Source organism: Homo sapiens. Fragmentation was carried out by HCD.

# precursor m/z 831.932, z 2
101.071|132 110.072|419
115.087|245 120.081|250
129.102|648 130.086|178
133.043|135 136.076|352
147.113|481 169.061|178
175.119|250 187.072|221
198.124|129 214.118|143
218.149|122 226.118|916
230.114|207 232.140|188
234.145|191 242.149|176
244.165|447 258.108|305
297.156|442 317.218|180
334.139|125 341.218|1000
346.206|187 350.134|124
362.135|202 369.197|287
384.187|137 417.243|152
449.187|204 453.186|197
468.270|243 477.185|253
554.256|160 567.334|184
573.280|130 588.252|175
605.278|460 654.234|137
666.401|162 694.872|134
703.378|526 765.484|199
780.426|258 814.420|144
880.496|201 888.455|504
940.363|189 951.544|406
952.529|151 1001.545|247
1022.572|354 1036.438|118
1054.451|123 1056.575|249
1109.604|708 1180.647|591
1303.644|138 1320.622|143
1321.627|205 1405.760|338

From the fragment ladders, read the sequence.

A neutral mass of 1661.849 Da follows from the precursor at m/z 831.932 with charge 2+.

The y ions, taken from the C-terminus, build up from water plus a proton (19.018):
y1 175.119: +156.101 = R
y2 232.140: +57.021 = G
y3 369.197: +137.057 = H
y4 468.270: +99.073 = V
y5 567.334: +99.064 = V
y6 666.401: +99.067 = V
y7 765.484: +99.083 = V
y8 880.496: +115.012 = D
y9 951.544: +71.048 = A
y10 1022.572: +71.028 = A
y11 1109.604: +87.032 = S
y12 1180.647: +71.043 = A
y14 1405.760: +225.113 = a gap that fits P + Q (order open)
The last y ion falls 257.10 short of MH+, which corresponds to a gap that fits A + W, or C(+57.02) + P, or E + Q (order open)

The b series goes from the N-terminus, and its starting value is a proton (1.007):
b? 187.072: +186.065 = a gap that fits W, or A + D, or E + G (order open)
b? 258.108: +71.036 = A
b? 554.256: +296.148 = a stretch of undetermined residues

From these steps alone: [gap 186.065]A[gap 225.113]ASAADVVVVHGR.

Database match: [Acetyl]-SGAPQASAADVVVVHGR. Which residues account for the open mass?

186.065: [Acetyl]-SG, 186.064 by calculation
225.113: PQ, 225.111 by calculation
Calculated mass 1661.849 Da; observed 1661.849 Da.

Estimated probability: 0.99
Peak annotations: 226.12 internal-GAP, 1109.60 y11, 1180.65 y12, 703.38 y14^2, 297.16 internal-APQ, 110.07 imm(H), 951.54 y9, 1022.57 y10, 1405.76 y14, 258.11 b3, 369.20 y3, 175.12 y1, 468.27 y4, 187.07 b2, 230.11 a3, 880.50 y8, 765.48 y7, 232.14 y2, 567.33 y5, 169.06 b2-H2O, 666.40 y6, 554.26 b6, 384.19 internal-PQAS, 694.87 y14-NH3^2, 101.07 imm(Q)